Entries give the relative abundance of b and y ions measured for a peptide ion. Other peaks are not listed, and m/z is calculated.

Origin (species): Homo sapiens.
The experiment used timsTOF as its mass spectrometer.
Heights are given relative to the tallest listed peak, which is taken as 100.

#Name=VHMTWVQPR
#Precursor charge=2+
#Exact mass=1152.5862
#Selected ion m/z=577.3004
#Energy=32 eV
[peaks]
237.135,28.8% (b2)
272.172,10.8% (y2)
368.175,27.3% (b3)
400.230,13.9% (y3)
469.223,4.6% (b4)
499.299,18.8% (y4)
655.302,11.2% (b5)
685.378,15.8% (y5)
754.370,8.1% (b6)
786.426,72.7% (y6)
882.429,6.0% (b7)
917.466,100.0% (y7)
1054.525,5.7% (y8)
END

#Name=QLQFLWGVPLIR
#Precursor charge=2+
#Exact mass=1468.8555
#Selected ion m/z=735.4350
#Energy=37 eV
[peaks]
370.208,12.2% (b3)
498.340,23.9% (y4)
517.277,15.1% (b4)
597.408,33.6% (y5)
630.361,11.5% (b5)
654.430,21.7% (y6)
816.440,15.8% (b6)
840.509,100.0% (y7)
953.593,10.4% (y8)
1100.661,14.4% (y9)
1228.720,6.3% (y10)
END

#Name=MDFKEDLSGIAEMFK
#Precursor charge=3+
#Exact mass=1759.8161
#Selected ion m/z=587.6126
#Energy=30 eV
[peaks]
247.075,65.8% (b2)
369.696,100.0% (y6²⁺)
383.657,96.6% (b6²⁺)
425.222,34.9% (y3)
483.715,30.9% (b8²⁺)
554.264,100.0% (y4)
625.301,51.7% (y5)
684.347,55.0% (y12²⁺)
738.385,81.2% (y6)
757.882,61.8% (y13²⁺)
766.308,52.3% (b6)
795.407,78.5% (y7)
815.395,61.8% (y14²⁺)
879.392,34.2% (b7)
882.439,49.0% (y8)
995.523,20.1% (y9)
1023.445,40.9% (b9)
1110.550,49.0% (y10)
1136.529,49.0% (b10)
1239.593,24.8% (y11)
1336.609,28.2% (b12)
END

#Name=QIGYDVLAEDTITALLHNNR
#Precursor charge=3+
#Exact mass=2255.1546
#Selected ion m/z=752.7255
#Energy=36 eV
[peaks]
242.150,20.3% (b2)
270.635,56.6% (y4²⁺)
403.205,26.9% (y3)
469.762,38.6% (y8²⁺)
526.304,36.0% (y9²⁺)
540.264,42.6% (y4)
576.828,16.6% (y10²⁺)
577.262,28.6% (b5)
634.341,24.9% (y11²⁺)
653.348,39.7% (y5)
676.330,12.0% (b6)
698.863,100.0% (y12²⁺)
734.381,45.4% (y13²⁺)
766.432,44.0% (y6)
789.414,8.9% (b7)
790.923,33.4% (y14²⁺)
837.469,46.0% (y7)
840.457,36.9% (y15²⁺)
897.971,38.0% (y16²⁺)
927.486,11.4% (b17²⁺)
938.517,34.9% (y8)
979.503,23.1% (y17²⁺)
1008.013,14.9% (y18²⁺)
1051.601,15.4% (y9)
1064.555,11.1% (y19²⁺)
1104.521,15.4% (b10)
1152.648,11.7% (y10)
1205.568,20.3% (b11)
1267.675,11.1% (y11)
1396.718,25.1% (y12)
1467.755,13.7% (y13)
1580.839,10.3% (y14)
END

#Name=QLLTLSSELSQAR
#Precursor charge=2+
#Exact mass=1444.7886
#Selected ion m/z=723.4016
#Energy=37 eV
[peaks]
242.150,11.3% (b2)
246.156,3.7% (y2)
355.234,19.6% (b3)
374.215,13.6% (y3)
456.282,12.7% (b4)
461.247,25.4% (y4)
569.366,10.6% (b5)
574.331,4.3% (y5)
656.398,5.3% (b6)
703.373,5.2% (y6)
743.430,3.4% (b7)
790.405,33.7% (y7)
872.472,5.4% (b8)
877.437,100.0% (y8)
985.556,3.1% (b9)
990.521,13.2% (y9)
1091.569,41.7% (y10)
1200.647,3.9% (b11)
1204.653,18.0% (y11)
1271.684,3.5% (b12)
1317.737,2.8% (y12)
END

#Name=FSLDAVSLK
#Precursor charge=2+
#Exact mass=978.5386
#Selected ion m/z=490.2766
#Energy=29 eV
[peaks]
235.108,10.7% (b2)
260.197,13.9% (y2)
347.229,42.0% (y3)
446.297,25.4% (y4)
463.219,21.6% (b4)
517.334,20.5% (y5)
632.361,100.0% (y6)
745.445,75.5% (y7)
832.477,60.4% (y8)
833.440,14.5% (b8)
END

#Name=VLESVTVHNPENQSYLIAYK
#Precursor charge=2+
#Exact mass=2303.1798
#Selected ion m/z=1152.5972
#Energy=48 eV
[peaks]
494.297,97.4% (y4)
528.303,100.0% (b5)
728.419,63.6% (b7)
865.478,24.0% (b8)
1439.717,22.7% (y12)
END

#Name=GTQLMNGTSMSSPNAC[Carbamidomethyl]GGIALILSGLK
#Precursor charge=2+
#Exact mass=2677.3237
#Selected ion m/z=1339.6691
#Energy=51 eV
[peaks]
404.250,56.5% (y4)
517.334,72.9% (y5)
630.419,58.8% (y6)
645.302,72.9% (b6)
1041.667,100.0% (y11)
1108.476,95.3% (b11)
1201.697,61.2% (y12)
1483.830,56.5% (y15)
END

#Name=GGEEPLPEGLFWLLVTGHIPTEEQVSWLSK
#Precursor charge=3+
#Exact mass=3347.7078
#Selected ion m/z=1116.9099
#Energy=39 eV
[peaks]
373.135,30.7% (b4)
470.188,100.0% (b5)
553.280,20.3% (y9²⁺)
583.272,80.4% (b6)
809.368,25.8% (b8)
856.436,30.7% (y15²⁺)
962.512,19.0% (y17²⁺)
979.473,49.7% (b10)
1206.600,62.6% (y10)
1303.653,35.6% (y11)
1383.729,49.1% (y24²⁺)
1416.737,49.7% (y12)
1488.797,44.2% (y26²⁺)
END

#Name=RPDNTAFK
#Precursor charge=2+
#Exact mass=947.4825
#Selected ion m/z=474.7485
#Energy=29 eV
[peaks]
294.181,21.3% (y2)
365.218,24.7% (y3)
369.188,29.5% (b3)
466.266,14.9% (y4)
483.231,12.5% (b4)
580.309,6.9% (y5)
584.279,30.8% (b5)
655.316,100.0% (b6)
695.336,13.6% (y6)
792.389,20.3% (y7)
802.384,61.5% (b7)
END